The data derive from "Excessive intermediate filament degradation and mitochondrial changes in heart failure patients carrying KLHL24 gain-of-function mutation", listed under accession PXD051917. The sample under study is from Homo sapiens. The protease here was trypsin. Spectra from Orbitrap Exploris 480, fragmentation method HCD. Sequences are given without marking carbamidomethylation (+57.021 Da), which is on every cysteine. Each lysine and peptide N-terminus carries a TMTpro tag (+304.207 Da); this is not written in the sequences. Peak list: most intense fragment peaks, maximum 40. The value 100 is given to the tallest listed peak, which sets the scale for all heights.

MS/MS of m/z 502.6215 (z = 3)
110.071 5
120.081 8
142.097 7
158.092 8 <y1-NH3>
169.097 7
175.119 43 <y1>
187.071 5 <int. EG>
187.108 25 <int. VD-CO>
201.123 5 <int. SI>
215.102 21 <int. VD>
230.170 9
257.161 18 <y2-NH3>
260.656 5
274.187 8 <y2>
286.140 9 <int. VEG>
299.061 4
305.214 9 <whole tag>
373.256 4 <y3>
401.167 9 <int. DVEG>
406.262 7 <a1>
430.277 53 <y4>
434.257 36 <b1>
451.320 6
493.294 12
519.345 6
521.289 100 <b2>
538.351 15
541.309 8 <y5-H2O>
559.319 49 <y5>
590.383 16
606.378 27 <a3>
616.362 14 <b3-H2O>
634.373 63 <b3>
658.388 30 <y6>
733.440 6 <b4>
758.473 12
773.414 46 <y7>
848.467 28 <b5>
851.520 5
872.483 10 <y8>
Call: ESIVDVEGVVR
Posterior probability: 99%
Modified residues: only the fixed ones | Chemical formula: C59[13C]7H113N15[15N]2O22 | Calculated monoisotopic mass: 1504.8422 Da | Error: +0.3 ppm | Intensity explained: 85% | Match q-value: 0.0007 | Protein: Aspartate--tRNA ligase, cytoplasmic (DARS1, P14868) | Residues: 111-121 | Protein's organism: Homo sapiens | Neutral mass: 1504.843 Da